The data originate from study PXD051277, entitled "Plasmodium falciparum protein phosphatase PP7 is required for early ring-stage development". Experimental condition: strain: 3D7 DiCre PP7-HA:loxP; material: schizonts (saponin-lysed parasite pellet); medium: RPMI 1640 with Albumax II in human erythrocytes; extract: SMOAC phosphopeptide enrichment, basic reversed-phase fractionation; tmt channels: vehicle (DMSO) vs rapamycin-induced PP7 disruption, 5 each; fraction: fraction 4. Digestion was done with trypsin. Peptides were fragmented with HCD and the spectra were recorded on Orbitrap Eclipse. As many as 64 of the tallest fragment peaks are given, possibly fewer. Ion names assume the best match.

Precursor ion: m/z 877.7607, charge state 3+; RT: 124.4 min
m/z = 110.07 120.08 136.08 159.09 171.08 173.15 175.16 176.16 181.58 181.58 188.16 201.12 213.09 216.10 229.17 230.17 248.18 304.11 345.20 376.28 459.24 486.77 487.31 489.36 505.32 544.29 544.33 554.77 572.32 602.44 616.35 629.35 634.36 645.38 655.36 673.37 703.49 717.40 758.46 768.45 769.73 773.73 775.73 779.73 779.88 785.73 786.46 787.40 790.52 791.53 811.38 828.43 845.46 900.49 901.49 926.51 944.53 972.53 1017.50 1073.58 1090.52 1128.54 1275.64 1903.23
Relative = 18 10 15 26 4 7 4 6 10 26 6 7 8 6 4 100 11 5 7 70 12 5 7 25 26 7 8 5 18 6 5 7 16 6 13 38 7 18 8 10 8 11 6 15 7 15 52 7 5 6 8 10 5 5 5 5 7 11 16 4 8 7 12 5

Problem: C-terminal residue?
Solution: Lysine [K].

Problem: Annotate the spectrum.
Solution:
376.28  y1 +K(tmt)
505.32  y2 +E
634.36  y3 +E
345.20  b1 +(tmt)-D
459.24  b2 +N
572.32  b3 +L
673.37  b4 +T
786.46  b5 +L
972.53  b6 +W
1073.58  b7 +T
1275.64  b9 +SD
487.31  y2-H2O
616.35  y3-H2O
717.40  y4-H3PO4
845.46  y5-H3PO4
1017.50  y7-H3PO4
655.36  b4-H2O
768.45  b5-H2O
544.33  a3
645.38  a4
758.46  a5
304.11  internal TSD
159.09  Imm-W
230.17  tag ion

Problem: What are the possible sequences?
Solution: (tmt)-DNLTLWTSDLQGDQT(ph)EEK(tmt)
Match confidence: 0.99